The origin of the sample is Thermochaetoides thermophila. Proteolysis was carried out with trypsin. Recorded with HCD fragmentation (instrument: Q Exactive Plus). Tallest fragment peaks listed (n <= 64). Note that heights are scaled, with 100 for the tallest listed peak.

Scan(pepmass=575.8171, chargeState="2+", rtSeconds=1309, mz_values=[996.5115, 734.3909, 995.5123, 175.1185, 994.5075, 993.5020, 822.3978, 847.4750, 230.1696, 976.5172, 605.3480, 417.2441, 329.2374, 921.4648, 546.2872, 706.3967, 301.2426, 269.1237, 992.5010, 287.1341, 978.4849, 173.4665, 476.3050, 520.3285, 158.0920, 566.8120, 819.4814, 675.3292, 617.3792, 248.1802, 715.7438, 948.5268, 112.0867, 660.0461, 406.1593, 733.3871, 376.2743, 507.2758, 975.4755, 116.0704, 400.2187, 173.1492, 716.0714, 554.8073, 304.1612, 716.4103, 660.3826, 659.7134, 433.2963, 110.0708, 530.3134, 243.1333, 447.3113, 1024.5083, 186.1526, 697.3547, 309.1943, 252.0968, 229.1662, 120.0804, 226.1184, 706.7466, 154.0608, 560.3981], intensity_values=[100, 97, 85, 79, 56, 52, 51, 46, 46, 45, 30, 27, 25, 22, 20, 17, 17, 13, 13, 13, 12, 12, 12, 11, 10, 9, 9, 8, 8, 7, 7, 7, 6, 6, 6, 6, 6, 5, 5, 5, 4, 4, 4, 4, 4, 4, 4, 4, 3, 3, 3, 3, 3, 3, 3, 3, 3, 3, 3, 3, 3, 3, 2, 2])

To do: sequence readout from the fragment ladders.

With a charge of 2+, the precursor at m/z 575.8171 amounts to 1149.620 Da as a neutral molecule.

In the y series, reading runs from the C-terminus and begins at water plus a proton (19.018):
y1 175.1185: +156.1007 = R
y2 304.1612: +129.0427 = E
y3 417.2441: +113.0829 = L/I
y4 546.2872: +129.0431 = E
y5 675.3292: +129.0420 = E
y6 822.3978: +147.0686 = F
Intact peptide (MH+) less the final y ion: 328.23 = V with the terminal +229.16

Stepping through the b ions from the N-terminus, beginning from a proton (1.007):
b1 329.2374: +328.2301 = V with the terminal +229.16
b2 476.3050: +147.0676 = F
b3 605.3480: +129.0430 = E
b4 734.3909: +129.0429 = E
b5 847.4750: +113.0841 = L/I
b6 976.5172: +129.0422 = E
End of the b ladder to MH+ - H2O: 156.10 = R

The sequence assigned to this spectrum is [+229.1629]-VFEEIER, and its computed mass is 1149.623 Da. The mass differences alone cannot distinguish L from I.

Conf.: 0.99
Peak identities: 734.39 b4, 175.12 y1, 822.40 y6, 847.48 b5, 230.17 cleaved tag, 976.52 b6, 605.35 b3, 417.24 y3, 329.24 b1, 546.29 y4, 706.40 a4, 301.24 a1, 287.13 y2-NH3, 476.31 b2, 158.09 y1-NH3, 566.81 precursor-H2O^2, 819.48 a5, 675.33 y5, 948.53 a6, 112.09 immonium R-NH3, 406.16 internal-FEE, 400.22 y3-NH3, 304.16 y2, 243.13 internal-EI, 120.08 immonium F